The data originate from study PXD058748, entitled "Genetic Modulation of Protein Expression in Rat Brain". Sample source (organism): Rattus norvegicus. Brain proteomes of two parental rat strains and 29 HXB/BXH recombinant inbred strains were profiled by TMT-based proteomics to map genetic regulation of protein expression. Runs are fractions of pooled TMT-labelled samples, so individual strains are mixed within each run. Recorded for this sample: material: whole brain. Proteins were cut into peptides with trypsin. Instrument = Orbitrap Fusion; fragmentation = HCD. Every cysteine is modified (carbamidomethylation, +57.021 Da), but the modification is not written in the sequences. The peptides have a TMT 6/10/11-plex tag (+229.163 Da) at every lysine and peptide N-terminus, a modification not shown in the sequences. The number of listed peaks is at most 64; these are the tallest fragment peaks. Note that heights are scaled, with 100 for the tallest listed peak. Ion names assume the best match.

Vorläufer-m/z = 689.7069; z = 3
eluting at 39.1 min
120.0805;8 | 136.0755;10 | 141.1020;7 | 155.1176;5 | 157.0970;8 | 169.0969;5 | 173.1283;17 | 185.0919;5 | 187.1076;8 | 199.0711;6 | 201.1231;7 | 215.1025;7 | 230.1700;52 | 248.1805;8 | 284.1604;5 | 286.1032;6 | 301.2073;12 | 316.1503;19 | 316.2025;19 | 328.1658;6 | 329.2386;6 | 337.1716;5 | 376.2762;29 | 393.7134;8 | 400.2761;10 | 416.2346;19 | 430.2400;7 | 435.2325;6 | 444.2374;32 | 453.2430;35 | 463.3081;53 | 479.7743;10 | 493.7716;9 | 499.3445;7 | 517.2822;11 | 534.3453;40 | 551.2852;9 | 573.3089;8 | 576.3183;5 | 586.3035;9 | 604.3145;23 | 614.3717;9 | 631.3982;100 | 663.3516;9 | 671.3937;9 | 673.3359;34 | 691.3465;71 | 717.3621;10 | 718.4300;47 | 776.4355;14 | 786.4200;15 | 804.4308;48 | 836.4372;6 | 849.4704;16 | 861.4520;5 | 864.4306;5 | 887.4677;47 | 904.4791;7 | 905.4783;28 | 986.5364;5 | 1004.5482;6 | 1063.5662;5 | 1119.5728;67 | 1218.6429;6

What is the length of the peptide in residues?
It has 16 residues.

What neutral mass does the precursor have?
Subtract 1.00728 from the m/z and multiply the result by 3: 2066.099 Da.

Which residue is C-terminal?
Lysine [K].

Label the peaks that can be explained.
{"376.2762": "y1 +K", "463.3081": "y2 +S", "534.3453": "y3 +A", "631.3982": "y4 +P", "316.2025": "y4++", "718.4300": "y5 +S", "849.4704": "y6 +M", "1063.5662": "y8 +DV", "301.2073": "b1 +A", "416.2346": "b2 +D", "517.2822": "b3 +T", "604.3145": "b4 +S", "691.3465": "b5 +S", "804.4308": "b6 +L", "905.4783": "b7 +T", "1004.5482": "b8 +V", "1119.5728": "b9 +D", "1218.6429": "b10 +V", "614.3717": "y4-NH3", "573.3089": "y9-NH3++", "586.3035": "b4-H2O", "673.3359": "b5-H2O", "786.4200": "b6-H2O", "887.4677": "b7-H2O", "986.5364": "b8-H2O", "576.3183": "a4", "663.3516": "a5", "776.4355": "a6", "141.1020": "internal-PA-CO", "157.0970": "internal-SP-CO", "169.0969": "internal-PA", "173.1283": "internal-SL-CO", "185.0919": "internal-SP", "187.1076": "internal-VD-CO", "201.1231": "internal-SL", "215.1025": "internal-VD", "316.1503": "internal-TVD", "230.1700": "cleaved tag"}

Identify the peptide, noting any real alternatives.
ADTSSLTVDVMSPASK (0.99)

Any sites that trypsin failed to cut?
No.

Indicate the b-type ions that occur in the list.
b1, b2, b3, b4, b5, b6, b7, b8, b9 and b10.

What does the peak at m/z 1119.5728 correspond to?
The signal at m/z 1119.5728 corresponds to b9, namely the first 9 residues (ADTSSLTVD), charge 1+.

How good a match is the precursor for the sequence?
The theoretical m/z is 689.7063, which gives an error of +0.8 ppm.